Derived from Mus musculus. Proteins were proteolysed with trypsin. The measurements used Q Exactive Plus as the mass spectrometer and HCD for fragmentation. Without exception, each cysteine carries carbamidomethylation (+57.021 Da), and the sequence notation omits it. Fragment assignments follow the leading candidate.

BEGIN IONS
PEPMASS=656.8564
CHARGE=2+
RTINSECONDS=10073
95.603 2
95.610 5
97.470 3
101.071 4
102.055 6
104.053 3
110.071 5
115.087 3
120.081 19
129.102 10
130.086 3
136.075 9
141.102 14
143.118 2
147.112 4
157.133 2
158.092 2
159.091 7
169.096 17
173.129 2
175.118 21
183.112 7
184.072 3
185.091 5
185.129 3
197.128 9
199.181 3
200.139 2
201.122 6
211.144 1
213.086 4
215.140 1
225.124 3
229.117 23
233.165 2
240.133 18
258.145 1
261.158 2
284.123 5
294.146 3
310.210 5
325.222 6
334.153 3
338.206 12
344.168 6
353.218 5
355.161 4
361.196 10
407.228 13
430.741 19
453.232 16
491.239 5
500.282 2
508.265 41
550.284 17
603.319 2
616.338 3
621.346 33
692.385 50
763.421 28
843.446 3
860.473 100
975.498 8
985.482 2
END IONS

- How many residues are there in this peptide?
  It contains 11 residues.

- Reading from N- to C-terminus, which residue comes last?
  Arginine, written R.

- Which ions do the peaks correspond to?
  y(1) +R at 175.118, y(2) +W at 361.196, y(3) +F at 508.265, y(4) +I at 621.346, y(5) +A at 692.385, y(6) +A at 763.421, y(7) +P at 860.473, y(7)^2 at 430.741, y(8) +D at 975.498, b(2) +[-17.0265]-QL at 225.124, b(3) +L at 338.206, b(4) +D at 453.232, b(5) +P at 550.284, y(1)-17 at 158.092, y(2)-17 at 344.168, y(3)-17 at 491.239, y(7)-17 at 843.446, a(2) at 197.128, a(3) at 310.210, internal-PA-28 at 141.102, internal-AI-28 at 157.133, internal-PA at 169.096, internal-DP-28 at 185.091, internal-AI at 185.129, internal-LD-28 at 201.122, internal-DP at 213.086, internal-LD at 229.117, internal-IF-28 at 233.165, internal-PAA at 240.133, internal-IF at 261.158, internal-DPA at 284.123, internal-FW at 334.153, internal-PAAI at 353.218, internal-DPAA at 355.161, internal-PAAIF at 500.282, imm Q at 101.071, imm F at 120.081, imm W at 159.091

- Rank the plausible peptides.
  [-17.0265]-QLLDPAAIFWR
Conf.: firm, 99%

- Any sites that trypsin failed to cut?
  Missed sites: 0.

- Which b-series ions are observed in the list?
  b2, b3, b4 and b5.